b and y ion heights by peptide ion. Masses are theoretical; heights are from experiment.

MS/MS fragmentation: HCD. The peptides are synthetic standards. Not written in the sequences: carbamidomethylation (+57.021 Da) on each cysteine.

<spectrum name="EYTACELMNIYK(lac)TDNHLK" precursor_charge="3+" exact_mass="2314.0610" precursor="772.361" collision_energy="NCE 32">
<masses>147.113 260.197 293.113 364.190 394.161 464.248 511.299 545.780 602.322 626.326 659.344 724.864 727.373 781.406 925.942 927.489 1090.553 1203.637 1317.680 1448.720 1561.804</masses>
<heights>43 100 27 36 20 3 8 7 70 14 11 15 78 26 4 36 54 20 34 11 3</heights>
<label>"y1" "y2" "b2" "y6 2+" "b3" "y7 2+" "y4" "y8 2+" "y9 2+" "y5" "y10 2+" "y11 2+" "y6" "y12 2+" "y14 2+" "y7" "y8" "y9" "y10" "y11" "y12"</label>
</spectrum>

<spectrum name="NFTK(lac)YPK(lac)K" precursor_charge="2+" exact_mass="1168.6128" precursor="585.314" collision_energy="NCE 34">
<masses>147.113 262.119 347.229 363.166 404.234 444.282 454.758 563.282 607.345 807.461 908.509 1055.577</masses>
<heights>17 16 15 5 1 100 3 2 43 17 37 3</heights>
<label>"y1" "b2" "y2" "b3" "y5 2+" "y3" "y6 2+" "b4" "y4" "y5" "y6" "y7"</label>
</spectrum>

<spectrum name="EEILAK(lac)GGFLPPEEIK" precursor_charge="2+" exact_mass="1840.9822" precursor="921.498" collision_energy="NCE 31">
<masses>147.113 259.092 260.197 372.177 389.239 485.261 509.266 518.282 556.298 615.335 662.861 679.372 712.388 756.414 825.472 870.457 972.540 1017.525 1029.562 1086.583 1130.609 1286.699 1324.715 1357.736 1470.820</masses>
<heights>19 33 3 26 4 10 1 2 3 7 1 4 100 3 13 2 2 3 7 31 1 12 1 12 3</heights>
<label>"y1" "b2" "y2" "b3" "y3" "b4" "b9 2+" "y4" "b5" "y5" "b12 2+" "y12 2+" "y6" "b6" "y7" "b8" "y8" "b9" "y9" "y10" "b10" "y11" "b12" "y12" "y13"</label>
</spectrum>